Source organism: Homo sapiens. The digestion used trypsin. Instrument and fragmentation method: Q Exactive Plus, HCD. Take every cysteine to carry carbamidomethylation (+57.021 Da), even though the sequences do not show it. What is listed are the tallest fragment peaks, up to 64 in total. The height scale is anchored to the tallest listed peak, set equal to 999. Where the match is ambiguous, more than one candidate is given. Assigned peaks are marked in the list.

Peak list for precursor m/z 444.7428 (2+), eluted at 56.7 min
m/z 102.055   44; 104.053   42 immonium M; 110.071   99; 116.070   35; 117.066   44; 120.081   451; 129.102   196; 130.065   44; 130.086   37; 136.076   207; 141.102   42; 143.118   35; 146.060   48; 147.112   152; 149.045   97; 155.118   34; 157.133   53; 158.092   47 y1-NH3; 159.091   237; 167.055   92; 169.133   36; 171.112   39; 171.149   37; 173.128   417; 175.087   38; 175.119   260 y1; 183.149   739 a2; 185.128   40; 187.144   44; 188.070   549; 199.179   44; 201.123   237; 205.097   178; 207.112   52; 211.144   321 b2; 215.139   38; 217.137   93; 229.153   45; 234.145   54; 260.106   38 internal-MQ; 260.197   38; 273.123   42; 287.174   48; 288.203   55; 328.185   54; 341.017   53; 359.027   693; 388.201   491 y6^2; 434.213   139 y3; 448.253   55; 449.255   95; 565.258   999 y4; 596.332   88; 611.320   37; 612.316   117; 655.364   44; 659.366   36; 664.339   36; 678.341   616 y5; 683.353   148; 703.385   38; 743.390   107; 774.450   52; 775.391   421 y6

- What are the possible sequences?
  {"LPIMQMR": "98%"}

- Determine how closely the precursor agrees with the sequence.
  Theoretical m/z = 444.7433, thus error = -1.2 ppm.

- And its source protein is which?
  Transcription termination factor 4, mitochondrial (MTERF4, Q7Z6M4), residues 154 to 160.

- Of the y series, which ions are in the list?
  y1, y3, y4, y5 and y6.

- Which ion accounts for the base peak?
  The ion y4 accounts for m/z 565.258: the last 4 residues (MQMR), charge 1+.